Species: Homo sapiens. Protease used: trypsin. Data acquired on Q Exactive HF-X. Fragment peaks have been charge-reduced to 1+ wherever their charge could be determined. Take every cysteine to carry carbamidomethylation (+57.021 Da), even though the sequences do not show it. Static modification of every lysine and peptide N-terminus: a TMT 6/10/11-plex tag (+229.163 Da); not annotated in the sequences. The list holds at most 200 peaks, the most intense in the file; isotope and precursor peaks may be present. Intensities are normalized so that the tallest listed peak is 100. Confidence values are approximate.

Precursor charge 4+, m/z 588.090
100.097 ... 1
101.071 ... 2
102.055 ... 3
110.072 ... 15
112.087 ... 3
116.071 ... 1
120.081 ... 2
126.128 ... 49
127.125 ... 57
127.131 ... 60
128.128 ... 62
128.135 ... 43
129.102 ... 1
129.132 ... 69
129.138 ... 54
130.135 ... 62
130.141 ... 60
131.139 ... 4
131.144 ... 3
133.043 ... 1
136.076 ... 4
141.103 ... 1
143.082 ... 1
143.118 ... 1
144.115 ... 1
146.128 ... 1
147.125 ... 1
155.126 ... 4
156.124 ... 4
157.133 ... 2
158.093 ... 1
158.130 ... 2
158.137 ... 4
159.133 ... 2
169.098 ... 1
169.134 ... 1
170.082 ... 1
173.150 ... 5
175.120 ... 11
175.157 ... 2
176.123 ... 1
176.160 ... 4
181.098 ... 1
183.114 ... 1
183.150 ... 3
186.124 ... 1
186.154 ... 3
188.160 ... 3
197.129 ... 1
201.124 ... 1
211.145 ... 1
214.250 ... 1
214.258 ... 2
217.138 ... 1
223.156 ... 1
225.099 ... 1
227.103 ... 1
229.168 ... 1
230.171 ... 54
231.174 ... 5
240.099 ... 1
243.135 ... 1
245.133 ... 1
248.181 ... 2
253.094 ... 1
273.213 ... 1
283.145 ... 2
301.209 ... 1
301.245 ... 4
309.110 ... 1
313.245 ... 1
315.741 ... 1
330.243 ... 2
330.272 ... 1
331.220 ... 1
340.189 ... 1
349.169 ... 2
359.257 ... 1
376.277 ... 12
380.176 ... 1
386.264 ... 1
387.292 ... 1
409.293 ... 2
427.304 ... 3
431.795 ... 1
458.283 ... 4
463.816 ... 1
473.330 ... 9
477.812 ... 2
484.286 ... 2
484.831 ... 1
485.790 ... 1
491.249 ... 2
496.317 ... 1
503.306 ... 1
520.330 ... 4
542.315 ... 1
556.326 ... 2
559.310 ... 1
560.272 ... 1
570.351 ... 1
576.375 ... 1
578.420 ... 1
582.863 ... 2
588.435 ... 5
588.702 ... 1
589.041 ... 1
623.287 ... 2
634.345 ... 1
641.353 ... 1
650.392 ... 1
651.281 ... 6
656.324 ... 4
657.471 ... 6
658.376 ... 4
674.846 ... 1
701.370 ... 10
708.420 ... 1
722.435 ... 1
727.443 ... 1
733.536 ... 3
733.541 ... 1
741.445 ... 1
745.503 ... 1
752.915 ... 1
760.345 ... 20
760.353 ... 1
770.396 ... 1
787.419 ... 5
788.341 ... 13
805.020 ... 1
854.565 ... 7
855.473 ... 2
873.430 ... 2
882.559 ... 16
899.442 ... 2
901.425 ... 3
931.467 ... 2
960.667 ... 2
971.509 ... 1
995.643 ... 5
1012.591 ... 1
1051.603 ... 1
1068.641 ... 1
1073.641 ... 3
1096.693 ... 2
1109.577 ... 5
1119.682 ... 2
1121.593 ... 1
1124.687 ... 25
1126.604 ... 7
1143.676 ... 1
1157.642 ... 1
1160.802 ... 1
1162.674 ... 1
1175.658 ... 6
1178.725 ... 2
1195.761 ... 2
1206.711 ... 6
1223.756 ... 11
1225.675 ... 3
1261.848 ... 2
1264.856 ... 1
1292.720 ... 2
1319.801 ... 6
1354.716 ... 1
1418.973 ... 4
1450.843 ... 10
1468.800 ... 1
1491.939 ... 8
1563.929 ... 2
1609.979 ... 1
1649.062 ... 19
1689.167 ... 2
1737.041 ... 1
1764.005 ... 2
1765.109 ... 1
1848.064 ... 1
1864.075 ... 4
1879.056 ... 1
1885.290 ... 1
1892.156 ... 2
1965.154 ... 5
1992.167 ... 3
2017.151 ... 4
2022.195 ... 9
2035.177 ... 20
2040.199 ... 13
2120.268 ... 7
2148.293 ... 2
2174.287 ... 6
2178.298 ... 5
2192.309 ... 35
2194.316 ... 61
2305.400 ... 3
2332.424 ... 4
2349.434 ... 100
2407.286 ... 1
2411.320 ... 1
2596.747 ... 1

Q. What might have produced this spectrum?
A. AKSHLEVPLEENVNRR - 99%

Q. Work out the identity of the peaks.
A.
mz,ion
175.120,y1 +R
331.220,y2 +R
658.376,y5 +NVN
787.419,y6 +E
1126.604,y9 +PLE
1225.675,y10 +V
1354.716,y11 +E
301.209,b1 +A
745.503,b3 +KS
882.559,b4 +H
995.643,b5 +L
1124.687,b6 +E
1223.756,b7 +V
158.093,y1-NH3
641.353,y5-NH3
770.396,y6-NH3
899.442,y7-NH3
1109.577,y9-NH3
273.213,a1
854.565,a4
1096.693,a6
1195.761,a7
102.055,immonium E
110.072,immonium H
112.087,immonium R-NH3
230.171,whole tag
126.128,reporter ion
127.125,reporter ion
127.131,reporter ion
128.128,reporter ion
128.135,reporter ion
129.132,reporter ion
129.138,reporter ion
130.135,reporter ion
130.141,reporter ion
131.139,reporter ion
131.144,reporter ion
176.123,y1 iso1
231.174,whole tag iso1